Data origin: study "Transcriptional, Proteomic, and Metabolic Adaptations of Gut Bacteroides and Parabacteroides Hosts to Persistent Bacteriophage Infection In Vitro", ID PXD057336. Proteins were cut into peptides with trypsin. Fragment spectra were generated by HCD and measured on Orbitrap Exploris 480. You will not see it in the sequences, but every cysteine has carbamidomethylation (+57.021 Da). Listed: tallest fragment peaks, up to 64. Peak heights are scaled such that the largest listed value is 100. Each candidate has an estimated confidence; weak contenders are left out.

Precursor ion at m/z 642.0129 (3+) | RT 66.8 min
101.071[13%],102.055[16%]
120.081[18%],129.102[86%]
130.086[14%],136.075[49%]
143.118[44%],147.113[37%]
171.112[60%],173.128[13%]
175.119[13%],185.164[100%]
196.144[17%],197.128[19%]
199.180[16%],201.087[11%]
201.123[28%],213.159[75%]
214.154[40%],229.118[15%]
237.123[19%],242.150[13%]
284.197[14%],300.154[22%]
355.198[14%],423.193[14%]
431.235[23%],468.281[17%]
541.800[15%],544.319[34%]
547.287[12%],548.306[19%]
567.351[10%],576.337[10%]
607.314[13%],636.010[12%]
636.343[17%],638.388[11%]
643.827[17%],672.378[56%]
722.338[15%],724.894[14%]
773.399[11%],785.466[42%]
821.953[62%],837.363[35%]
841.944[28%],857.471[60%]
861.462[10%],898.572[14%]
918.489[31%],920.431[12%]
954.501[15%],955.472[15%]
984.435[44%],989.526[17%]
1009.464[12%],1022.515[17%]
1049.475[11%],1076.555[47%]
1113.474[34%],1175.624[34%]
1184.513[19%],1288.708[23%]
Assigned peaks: y_1+ (175.12), y_3+ (431.24), y_4+ (544.32), y_5+ (672.38), y_6+ (785.47), y_12++ (724.89), y_14++ (841.94), b_2+ (242.15), b_9-NH3+ (1009.46), a_1+ (101.07), a_2+ (214.15), prec-H2O+++ (636.01), prec-NH3+++ (636.34), Imm-Y (136.08)
Plausible peptides:
* QIAYSGKDYLLQIQQR (good)
Mods: none; Chemical formula: C86H138N24O26; Monoisotopic mass: 1923.0214 Da; Share of listed intensity explained: 22%; Cleavages seen: 7 of 15; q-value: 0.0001; Observed mass: 1923.017 Da
Another precursor seems to contribute: VIAPGTVIVSAGGEVSDVKK (3+), giving y_1+ (147.11), b_2+ (213.16), b_3+ (284.20), y_5+ (576.34), b_7+ (638.39), y_8+ (861.46), y_9+ (918.49), y_10+ (989.53), y_11+ (1076.56), y_12+ (1175.62), y_13+ (1288.71)